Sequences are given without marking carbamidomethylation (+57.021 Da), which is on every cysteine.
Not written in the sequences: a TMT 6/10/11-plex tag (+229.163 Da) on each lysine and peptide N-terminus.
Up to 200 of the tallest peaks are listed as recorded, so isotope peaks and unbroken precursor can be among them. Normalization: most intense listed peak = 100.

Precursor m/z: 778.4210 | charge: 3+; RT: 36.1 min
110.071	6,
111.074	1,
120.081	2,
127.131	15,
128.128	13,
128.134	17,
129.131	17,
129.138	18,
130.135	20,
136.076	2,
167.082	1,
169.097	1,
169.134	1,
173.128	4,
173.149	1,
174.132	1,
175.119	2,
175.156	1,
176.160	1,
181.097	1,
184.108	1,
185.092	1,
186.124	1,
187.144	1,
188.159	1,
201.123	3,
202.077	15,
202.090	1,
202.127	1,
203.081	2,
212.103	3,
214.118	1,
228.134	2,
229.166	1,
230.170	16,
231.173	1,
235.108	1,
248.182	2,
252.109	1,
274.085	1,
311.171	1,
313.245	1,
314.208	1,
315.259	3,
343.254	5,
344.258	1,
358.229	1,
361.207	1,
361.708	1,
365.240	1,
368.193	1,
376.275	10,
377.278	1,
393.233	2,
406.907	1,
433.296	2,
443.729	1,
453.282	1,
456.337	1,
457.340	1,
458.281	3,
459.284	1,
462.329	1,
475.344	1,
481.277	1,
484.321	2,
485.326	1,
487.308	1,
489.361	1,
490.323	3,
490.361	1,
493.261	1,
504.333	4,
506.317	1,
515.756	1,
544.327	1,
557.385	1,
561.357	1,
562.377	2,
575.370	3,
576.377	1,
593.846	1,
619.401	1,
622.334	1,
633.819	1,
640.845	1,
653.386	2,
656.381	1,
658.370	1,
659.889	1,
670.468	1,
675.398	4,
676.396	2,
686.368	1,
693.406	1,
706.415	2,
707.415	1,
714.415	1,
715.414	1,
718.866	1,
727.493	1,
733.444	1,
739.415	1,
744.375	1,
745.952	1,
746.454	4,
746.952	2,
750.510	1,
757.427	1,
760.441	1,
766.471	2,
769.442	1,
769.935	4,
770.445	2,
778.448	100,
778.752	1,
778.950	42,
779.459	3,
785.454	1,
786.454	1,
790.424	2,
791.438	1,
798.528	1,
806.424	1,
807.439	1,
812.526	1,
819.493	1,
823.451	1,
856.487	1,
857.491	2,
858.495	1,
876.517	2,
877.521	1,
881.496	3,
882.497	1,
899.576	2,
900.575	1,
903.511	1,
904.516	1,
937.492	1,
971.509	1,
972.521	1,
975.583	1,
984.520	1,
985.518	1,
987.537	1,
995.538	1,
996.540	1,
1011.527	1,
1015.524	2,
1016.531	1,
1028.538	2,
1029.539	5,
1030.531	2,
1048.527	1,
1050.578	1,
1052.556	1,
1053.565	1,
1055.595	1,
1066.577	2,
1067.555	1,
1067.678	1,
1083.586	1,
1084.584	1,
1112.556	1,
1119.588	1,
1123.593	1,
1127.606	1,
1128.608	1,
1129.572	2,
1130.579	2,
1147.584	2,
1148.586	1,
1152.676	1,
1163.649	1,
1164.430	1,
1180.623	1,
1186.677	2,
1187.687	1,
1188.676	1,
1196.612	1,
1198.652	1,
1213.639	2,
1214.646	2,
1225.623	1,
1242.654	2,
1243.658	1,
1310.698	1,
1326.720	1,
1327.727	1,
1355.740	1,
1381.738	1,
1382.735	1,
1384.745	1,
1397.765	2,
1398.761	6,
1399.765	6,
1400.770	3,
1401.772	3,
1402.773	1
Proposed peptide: LDPTTM[Oxidation]GSVPNVGLMAQK
Chance of being right: 0.90
Modifications: oxidation on M6
Formula: C95[13C]8H175N23[15N]2O31S2
Calculated mass: 2332.2536 Da
Precursor error: -5.3 ppm
Matched intensity: 34%
Neutral mass: 2332.241 Da
Fragment assignments: 376.275 (y1 +K), 504.333 (y2 +Q), 575.370 (y3 +A), 706.415 (y4 +M), 819.493 (y5 +L), 876.517 (y6 +G), 975.583 (y7 +V), 1186.677 (y9 +PN), 593.846 (y9^2+), 343.254 (b1 +L), 458.281 (b2 +D), 656.381 (b4 +PT), 757.427 (b5 +T), 1048.527 (b8 +M[Oxidation]GS), 1147.584 (b9 +V), 487.308 (y2-NH3), 739.415 (b5-H2O), 984.520 (b8-CH4SO), 1083.586 (b9-CH4SO), 1129.572 (b9-H2O), 315.259 (a1), 1119.588 (a9), 311.171 (internal-VPN), 368.193 (internal-PNVG), 481.277 (internal-PNVGL), 230.170 (intact tag), 127.131 (reporter ion), 128.128 (reporter ion), 128.134 (reporter ion), 129.131 (reporter ion), 129.138 (reporter ion), 130.135 (reporter ion), 231.173 (intact tag 13C), 344.258 (b1 13C), 377.278 (y1 13C), 459.284 (b2 13C), 576.377 (y3 13C), 707.415 (y4 13C), 877.521 (y6 13C), 985.518 (b8-CH4SO 13C), 1084.584 (b9-CH4SO 13C), 1130.579 (b9-H2O 13C), 1148.586 (b9 13C), 1187.687 (y9 13C)

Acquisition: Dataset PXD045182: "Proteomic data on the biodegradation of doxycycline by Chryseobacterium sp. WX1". Sample species: Chryseobacterium sp. P567. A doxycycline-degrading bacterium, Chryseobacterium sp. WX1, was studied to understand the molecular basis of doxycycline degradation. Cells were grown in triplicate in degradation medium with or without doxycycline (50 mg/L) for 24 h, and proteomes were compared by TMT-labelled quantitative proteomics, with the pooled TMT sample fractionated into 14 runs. Conditions of this sample: strain: WX1; material: cells; time: 24 h; medium: doxycycline degradation medium. Digested with trypsin. Measured on Orbitrap Exploris 480 (HCD).